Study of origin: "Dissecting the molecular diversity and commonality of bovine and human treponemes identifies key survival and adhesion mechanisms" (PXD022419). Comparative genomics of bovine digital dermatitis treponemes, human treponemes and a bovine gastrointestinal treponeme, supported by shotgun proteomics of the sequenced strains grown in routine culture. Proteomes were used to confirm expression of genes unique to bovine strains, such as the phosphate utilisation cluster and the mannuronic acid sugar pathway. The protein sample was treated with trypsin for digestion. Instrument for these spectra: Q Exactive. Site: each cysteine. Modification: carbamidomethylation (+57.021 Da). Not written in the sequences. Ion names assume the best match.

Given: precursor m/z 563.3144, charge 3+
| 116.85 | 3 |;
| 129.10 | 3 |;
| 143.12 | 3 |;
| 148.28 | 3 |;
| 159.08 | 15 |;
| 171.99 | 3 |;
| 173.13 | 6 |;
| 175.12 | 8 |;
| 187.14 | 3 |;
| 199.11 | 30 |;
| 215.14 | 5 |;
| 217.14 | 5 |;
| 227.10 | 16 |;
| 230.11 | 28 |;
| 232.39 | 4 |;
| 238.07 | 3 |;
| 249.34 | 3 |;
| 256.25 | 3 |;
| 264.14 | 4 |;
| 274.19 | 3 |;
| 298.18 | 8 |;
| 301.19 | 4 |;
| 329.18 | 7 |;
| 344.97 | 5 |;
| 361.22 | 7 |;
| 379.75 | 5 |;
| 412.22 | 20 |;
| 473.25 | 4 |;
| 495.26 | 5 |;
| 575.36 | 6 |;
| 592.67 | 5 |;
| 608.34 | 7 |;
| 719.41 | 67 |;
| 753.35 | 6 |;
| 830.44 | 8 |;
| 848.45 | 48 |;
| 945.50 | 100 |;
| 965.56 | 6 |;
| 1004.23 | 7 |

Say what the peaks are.
159.08 = b2 | 175.12 = y1 | 187.14 = internal TI-CO | 199.11 = internal PE-CO | 215.14 = internal TI | 227.10 = internal PE | 230.11 = b3 | 274.19 = y2 | 298.18 = internal TVP | 301.19 = a4 | 329.18 = b4 | 361.22 = y3 | 412.22 = b5-H2O | 473.25 = y9 2+ | 575.36 = y5 | 719.41 = y7 | 830.44 = y8-H2O | 848.45 = y8 | 945.50 = y9

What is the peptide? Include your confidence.
TGAVTITVPEGSTLSVR
Match confidence: almost certain, 99%